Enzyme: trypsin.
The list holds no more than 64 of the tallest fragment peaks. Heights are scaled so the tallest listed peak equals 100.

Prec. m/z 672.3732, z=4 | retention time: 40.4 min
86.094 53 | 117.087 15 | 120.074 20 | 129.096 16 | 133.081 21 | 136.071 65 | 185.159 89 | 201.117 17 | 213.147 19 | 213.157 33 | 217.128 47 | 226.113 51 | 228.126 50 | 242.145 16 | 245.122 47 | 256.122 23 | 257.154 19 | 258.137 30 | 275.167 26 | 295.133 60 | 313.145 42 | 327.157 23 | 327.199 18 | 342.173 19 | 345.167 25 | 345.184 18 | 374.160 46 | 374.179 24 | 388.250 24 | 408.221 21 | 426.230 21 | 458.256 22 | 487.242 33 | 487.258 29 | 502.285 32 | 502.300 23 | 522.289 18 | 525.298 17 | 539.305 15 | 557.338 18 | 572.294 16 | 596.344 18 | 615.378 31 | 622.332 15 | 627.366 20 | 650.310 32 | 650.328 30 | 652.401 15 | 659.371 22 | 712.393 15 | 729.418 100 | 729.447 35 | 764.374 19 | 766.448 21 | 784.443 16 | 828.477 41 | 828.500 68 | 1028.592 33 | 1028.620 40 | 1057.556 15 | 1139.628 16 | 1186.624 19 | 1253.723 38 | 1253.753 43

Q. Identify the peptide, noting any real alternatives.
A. LVSSVALNPFELYPQSLVNLNIQK
Estimated probability: 0.99

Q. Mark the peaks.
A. 86.094 [L/I immonium], 213.157 [b2], 275.167 [y2], 388.250 [y3], 487.258 [int(PFEL)], 502.300 [y4], 557.338 [b6], 615.378 [y5], 627.366 [y11++], 652.401 [b7-H2O], 712.393 [y6-NH3], 729.418 [y6], 766.448 [b8-H2O], 784.443 [b8], 828.500 [y7], 1028.592 [b10], 1028.620 [y9], 1139.628 [b11-H2O], 1253.723 [y11]

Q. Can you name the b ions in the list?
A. b2, b6, b8 and b10.